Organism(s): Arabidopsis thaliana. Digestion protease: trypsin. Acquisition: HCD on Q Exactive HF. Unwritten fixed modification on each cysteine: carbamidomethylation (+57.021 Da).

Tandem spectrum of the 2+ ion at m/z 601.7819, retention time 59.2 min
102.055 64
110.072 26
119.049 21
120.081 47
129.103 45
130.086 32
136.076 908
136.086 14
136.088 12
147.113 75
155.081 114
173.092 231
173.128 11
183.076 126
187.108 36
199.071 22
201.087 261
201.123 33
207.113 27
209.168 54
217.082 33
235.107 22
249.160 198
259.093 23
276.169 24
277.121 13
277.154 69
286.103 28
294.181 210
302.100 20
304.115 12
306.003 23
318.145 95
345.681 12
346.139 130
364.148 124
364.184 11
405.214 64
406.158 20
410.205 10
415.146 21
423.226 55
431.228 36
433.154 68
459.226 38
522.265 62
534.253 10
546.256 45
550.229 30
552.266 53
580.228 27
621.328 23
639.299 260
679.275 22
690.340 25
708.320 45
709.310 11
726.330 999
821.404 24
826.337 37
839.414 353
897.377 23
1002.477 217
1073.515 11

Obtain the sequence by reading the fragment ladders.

With m/z 601.7819 and charge 2+, the precursor has a neutral mass of 1201.549 Da.

y series, C-terminal end first, starting from the mass of water plus a proton (19.018):
y1 147.113: +128.095 = K
y2 294.181: +147.068 = F
y3 423.226: +129.045 = E
y4 552.266: +129.040 = E
y5 639.299: +87.033 = S
y6 726.330: +87.031 = S
y7 839.414: +113.084 = L/I
y8 1002.477: +163.063 = Y
y9 1073.515: +71.038 = A
From the final y ion to the full peptide (MH+): 129.04 = E

b series from the N-terminal end, starting value H+ (1.007):
b2 201.087: +200.080 = a mass that would fit A + E
b3 364.148: +163.061 = Y

Match: EAYLSSEEFK, calculated mass 1201.550 Da. The steps do not tell L from I, so the letters chosen there are not shown by the ladders.

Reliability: 0.99
Identified fragments:
- 102.055: a1
- 120.081: imm(F)
- 129.103: y1-H2O
- 130.086: y1-NH3
- 136.076: imm(Y)
- 147.113: y1
- 173.092: a2
- 173.128: internal LS-CO
- 183.076: b2-H2O
- 199.071: internal SE-H2O
- 201.087: b2
- 201.123: internal LS
- 207.113: internal AY-CO
- 217.082: internal SE
- 235.107: internal AY
- 259.093: internal EE
- 276.169: y2-H2O
- 277.154: y2-NH3
- 286.103: internal SSE-H2O
- 294.181: y2
- 304.115: internal SSE
- 346.139: b3-H2O
- 364.148: b3
- 364.184: internal YLS
- 405.214: y3-H2O
- 406.158: internal EEF
- 423.226: y3
- 433.154: internal SSEE
- 459.226: b4-H2O
- 534.253: y4-H2O
- 546.256: b5-H2O
- 552.266: y4
- 639.299: y5
- 708.320: y6-H2O
- 709.310: y6-NH3
- 726.330: y6
- 821.404: y7-H2O
- 839.414: y7
- 1002.477: y8
- 1073.515: y9
Looks chimeric with: HDVAVVSEAAFENCEK (3+), giving b5 522.265, y4 550.229, y5 679.275, y6 826.337, y7 897.377